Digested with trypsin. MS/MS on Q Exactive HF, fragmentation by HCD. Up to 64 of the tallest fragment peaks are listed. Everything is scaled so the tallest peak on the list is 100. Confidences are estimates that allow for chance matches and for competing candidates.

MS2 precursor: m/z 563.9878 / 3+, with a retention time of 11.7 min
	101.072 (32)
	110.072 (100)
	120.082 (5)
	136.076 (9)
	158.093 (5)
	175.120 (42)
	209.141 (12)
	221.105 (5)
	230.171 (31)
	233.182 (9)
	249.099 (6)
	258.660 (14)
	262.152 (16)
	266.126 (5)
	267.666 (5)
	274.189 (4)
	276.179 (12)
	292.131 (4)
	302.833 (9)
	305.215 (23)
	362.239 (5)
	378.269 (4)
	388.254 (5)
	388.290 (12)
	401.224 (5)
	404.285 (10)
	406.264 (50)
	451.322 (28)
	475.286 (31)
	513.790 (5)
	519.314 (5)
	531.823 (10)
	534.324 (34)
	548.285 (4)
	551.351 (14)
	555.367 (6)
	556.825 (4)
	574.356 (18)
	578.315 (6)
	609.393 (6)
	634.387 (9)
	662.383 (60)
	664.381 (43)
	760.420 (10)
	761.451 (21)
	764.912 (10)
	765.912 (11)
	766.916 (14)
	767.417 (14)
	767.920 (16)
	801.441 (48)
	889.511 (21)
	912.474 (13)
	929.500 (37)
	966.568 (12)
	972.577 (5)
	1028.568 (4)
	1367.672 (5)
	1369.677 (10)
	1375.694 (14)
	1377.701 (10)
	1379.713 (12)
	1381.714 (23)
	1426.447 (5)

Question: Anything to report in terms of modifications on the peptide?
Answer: Yes, the peptide bears a TMTpro tag on the N-terminus.

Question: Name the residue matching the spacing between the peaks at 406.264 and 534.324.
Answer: That is a gap of 128.060, so it matches glutamine (Q) (residue mass 128.059).

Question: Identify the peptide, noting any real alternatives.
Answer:
* (tmtpro)-TQQVQHVYQVR (confidence 99%)

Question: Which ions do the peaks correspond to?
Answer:
immonium H	110.072
b3	662.383
b1	406.264
y6	801.441
y5	664.381
y1	175.120
y7	929.500
b2	534.324
immonium Q	101.072
intact tag	305.215
b4	761.451
b5	889.511
y7-NH3	912.474
a3	634.387
immonium Y	136.076
y1-NH3	158.093
y6²⁺	401.224
internal-QH	266.126
b6²⁺	513.790
internal-YQ	292.131
y4-NH3	548.285
a1	378.269
y2	274.189
y8	1028.568